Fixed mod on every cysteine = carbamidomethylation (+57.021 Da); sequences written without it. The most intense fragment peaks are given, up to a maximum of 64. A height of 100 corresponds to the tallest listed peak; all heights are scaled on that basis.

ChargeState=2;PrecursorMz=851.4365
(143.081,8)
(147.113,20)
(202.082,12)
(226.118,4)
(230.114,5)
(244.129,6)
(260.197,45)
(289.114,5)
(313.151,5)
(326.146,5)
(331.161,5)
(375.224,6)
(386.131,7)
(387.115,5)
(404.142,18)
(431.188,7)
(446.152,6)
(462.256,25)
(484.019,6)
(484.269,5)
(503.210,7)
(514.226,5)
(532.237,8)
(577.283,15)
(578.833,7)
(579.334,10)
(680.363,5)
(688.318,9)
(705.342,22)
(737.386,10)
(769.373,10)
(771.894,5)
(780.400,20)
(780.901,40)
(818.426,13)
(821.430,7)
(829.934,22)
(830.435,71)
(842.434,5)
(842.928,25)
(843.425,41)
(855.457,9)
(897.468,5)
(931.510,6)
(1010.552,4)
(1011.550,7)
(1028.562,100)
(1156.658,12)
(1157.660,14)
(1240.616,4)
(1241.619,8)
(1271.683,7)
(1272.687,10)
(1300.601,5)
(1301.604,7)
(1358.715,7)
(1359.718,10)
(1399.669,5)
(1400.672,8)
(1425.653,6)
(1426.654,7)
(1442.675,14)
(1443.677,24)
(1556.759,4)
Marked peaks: 143.081 b1 | 147.113 y1 | 202.082 int SN | 230.114 b2 | 244.129 int DK | 260.197 y2 | 289.114 int SNS | 313.151 int SDK-H2O | 326.146 b3-H2O | 331.161 int SDK | 375.224 y3 | 404.142 int SNSD | 431.188 b4 | 446.152 int QDSD | 462.256 y4 | 577.283 y5 | 578.833 y10++ | 579.334 y10++ iso1 | 688.318 y6-NH3 | 705.342 y6 | 769.373 b14-H2O++ | 780.400 y14++ | 818.426 y7 | 842.434 precursor-H2O++ | 842.928 precursor-NH3++ | 843.425 precursor-NH3++ iso1 | 931.510 y8 | 1010.552 y9-H2O | 1028.562 y9 | 1156.658 y10 | 1157.660 y10 iso1 | 1240.616 b11 | 1271.683 y11 | 1272.687 y11 iso1 | 1358.715 y12 | 1359.718 y12 iso1 | 1425.653 b13-NH3 | 1426.654 b13-NH3 iso1 | 1442.675 b13 | 1443.677 b13 iso1
Interpretation: [+43.0058]-VSNSDKPLIQDSDLK
Assignment confidence: high
PTMs: carbamylation on the N-terminus
Chemical formula: C71H120N20O28
Calculated mass: 1700.8581 Da
Intensity explained: 69%
Bonds covered: 14 of 14
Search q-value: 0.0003
From protein: Little elongation complex subunit 2 (ICE2, Q659A1)
Location: 495-509
Order not fixed by the main ion series: none

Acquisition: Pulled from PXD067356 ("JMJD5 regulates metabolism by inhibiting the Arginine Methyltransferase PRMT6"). Organisms in this study: Homo sapiens and Mus musculus. Sample conditions: genotype: JMJD5 catalytically dead mutant. Digestion: trypsin. The fragmentation method was HCD, and the measurements were made on Orbitrap Fusion Lumos.